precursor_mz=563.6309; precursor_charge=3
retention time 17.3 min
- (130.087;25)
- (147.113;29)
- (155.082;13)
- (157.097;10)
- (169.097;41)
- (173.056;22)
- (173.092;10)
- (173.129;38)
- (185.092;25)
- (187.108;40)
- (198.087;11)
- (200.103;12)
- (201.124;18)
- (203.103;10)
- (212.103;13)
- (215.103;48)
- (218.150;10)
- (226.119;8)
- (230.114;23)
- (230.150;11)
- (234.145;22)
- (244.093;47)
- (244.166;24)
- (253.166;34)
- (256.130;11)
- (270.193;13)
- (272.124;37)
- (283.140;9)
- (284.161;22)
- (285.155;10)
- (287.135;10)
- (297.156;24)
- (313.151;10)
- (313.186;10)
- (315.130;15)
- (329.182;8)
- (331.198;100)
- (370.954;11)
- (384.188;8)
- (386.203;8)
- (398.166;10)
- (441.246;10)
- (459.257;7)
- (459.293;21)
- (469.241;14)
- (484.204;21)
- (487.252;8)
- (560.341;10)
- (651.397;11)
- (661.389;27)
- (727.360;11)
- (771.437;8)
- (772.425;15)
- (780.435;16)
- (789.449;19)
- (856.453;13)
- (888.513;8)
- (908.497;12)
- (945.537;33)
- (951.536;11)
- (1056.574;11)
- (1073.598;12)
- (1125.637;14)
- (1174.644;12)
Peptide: VN[+0.9840]GAATTQGVQTTKPSK (95%)
PTMs: deamidation on N2
Molecular formula: C70H121N21O27
Error: -1.9 ppm
Explained intensity: 63%
Backbone bonds with an ion: 13 of 16
Protein match: Immmunoglobulin lambda light chain variable region (IGL, A0A0A1E6M0)
Organism: Equus caballus
Precursor neutral mass: 1687.871 Da
Ions assigned: 147.113 y1 +K, 234.145 y2 +S, 331.198 y3 +P, 459.293 y4 +K, 230.150 y4²⁺, 560.341 y5 +T, 661.389 y6 +T, 789.449 y7 +Q, 888.513 y8 +V, 945.537 y9 +G, 1073.598 y10 +Q, 1174.644 y11 +T, 215.103 b2 +VN[+0.9840], 272.124 b3 +G, 130.087 y1-NH3, 313.186 y3-H2O, 157.097 y3-H2O²⁺, 771.437 y7-H2O, 772.425 y7-NH3, 1056.574 y10-NH3, 187.108 a2, 155.082 int. AT-H2O, 173.056 int. N[+0.9840]G, 173.092 int. AT, 185.092 int. PS, 200.103 int. GAA, 203.103 int. TT, 212.103 int. TQ-H2O, 230.114 int. TQ, 244.093 int. N[+0.9840]GA, 285.155 int. QGV, 287.135 int. TQG, 315.130 int. N[+0.9840]GAA, 329.182 int. VQT, 386.203 int. TQGV, 459.257 int. QTTK

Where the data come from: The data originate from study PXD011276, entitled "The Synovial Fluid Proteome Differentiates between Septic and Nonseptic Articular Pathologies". The sample analysed here came from Equus caballus. Sample conditions: material: synovial fluid; health: osteochondrosis; extract: ProteoMiner low-abundance protein enrichment, on-bead tryptic digest. The protease here was trypsin. Instrument: Q Exactive.